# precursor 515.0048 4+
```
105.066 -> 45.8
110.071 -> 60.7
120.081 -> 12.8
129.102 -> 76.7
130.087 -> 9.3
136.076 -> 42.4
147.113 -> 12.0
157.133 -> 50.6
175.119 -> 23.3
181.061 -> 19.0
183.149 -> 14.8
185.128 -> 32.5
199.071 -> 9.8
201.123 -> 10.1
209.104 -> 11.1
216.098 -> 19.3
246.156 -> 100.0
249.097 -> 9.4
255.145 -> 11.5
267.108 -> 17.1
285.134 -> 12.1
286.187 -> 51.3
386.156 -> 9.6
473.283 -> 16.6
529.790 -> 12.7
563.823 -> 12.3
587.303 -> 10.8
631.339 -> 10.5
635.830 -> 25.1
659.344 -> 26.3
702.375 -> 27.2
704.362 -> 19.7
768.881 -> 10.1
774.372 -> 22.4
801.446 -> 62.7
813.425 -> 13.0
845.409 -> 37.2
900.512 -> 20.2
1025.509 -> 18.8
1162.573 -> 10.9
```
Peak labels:
175.119	y1
246.156	y2
529.790	y9^2
587.303	y10^2
635.830	y11^2
704.362	y12^2
768.881	y13^2
216.098	b2
199.071	b2-17
110.071	imm. H
Putative peptide: SQPAHEHPDVLTRPMDAR (confidence 90%)
Theoretical neutral mass: 2055.9909 Da
Precursor mass error: -0.4 ppm
Intensity explained: 29%
Precursor neutral mass: 2055.990 Da
Residues the ladder does not order: S1-Q2, P3-H5, V10-D16

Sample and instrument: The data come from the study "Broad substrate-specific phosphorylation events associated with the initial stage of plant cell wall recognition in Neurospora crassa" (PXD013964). The origin of the sample is Neurospora crassa. Recorded for this sample: strain: FGSC 2489; genotype: wild type; medium: Vogel's salts, pre-grown on 2% sucrose; treatment: glucomannodextrins; dose: 2 mM; time: 2 minute. Protease used: trypsin. Which instrument? Q Exactive.